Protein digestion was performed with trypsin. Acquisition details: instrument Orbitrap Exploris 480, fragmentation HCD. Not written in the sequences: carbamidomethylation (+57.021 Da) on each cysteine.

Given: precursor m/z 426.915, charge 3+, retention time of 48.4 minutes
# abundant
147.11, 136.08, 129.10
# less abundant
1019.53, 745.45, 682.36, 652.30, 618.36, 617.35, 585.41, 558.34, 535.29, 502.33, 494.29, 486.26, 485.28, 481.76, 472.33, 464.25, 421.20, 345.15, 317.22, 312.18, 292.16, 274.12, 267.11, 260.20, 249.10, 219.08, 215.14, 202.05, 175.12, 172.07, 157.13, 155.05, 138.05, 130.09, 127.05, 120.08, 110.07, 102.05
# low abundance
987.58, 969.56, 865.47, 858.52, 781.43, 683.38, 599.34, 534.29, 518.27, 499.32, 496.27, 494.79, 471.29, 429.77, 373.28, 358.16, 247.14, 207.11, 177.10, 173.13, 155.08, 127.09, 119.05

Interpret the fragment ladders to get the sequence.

For the precursor at m/z 426.915 in charge state 3+, the neutral mass is 1277.723 Da.

y series, C-terminal end first, starting from the mass of water plus a proton (19.018):
y1 147.11: +128.09 = K
y2 260.20: +113.09 = L/I
y3 373.28: +113.08 = L/I
y4 502.33: +129.05 = E
y5 617.35: +115.02 = D
y6 745.45: +128.10 = K
y7 858.52: +113.07 = L/I
y8 987.58: +129.06 = E
Remainder from the last y ion to MH+: 291.15 = a gap (could be K + Y, in either order)

Beginning at a proton (1.007), read the b ions from the N-terminus:
b2 292.16: +291.15 = a gap (could be K + Y, in either order)
b3 421.20: +129.04 = E
b4 534.29: +113.09 = L/I
b 1019.53: +485.24 = a gap, not read here
(MH+ - H2O) less the final b ion: 241.19 = a gap (could be K + L/I, in either order)

That gives <291.15>ELKDELLK; these steps do not settle the rest. Each L may be isoleucine.

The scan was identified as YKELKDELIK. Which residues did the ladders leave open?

- YK: calculated 291.158, observed 291.15
The whole peptide comes to 1277.723 Da, against 1277.723 measured.

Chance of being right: 99%
Labelled peaks: imm E (102.05); y1-18 (129.10); y1-17 (130.09); imm Y (136.08); y1 (147.11); y2 (260.20); b2 (292.16); DEL internal (358.16); y3 (373.28); b3 (421.20); y7^2 (429.77); y8-18^2 (485.28); ELKD internal (486.26); y8^2 (494.29); KELK internal (499.32); y4 (502.33); b4 (534.29); y9^2 (558.34); y5-18 (599.34); y5 (617.35); y6 (745.45); y7 (858.52); y8-18 (969.56); y8 (987.58); b8 (1019.53)
Looks chimeric with: GNFAM(ox)GIK/2 at m/z 427.21, with b2 (172.07); y3 (317.22); y4 (464.25); y5 (535.29); y6 (682.36)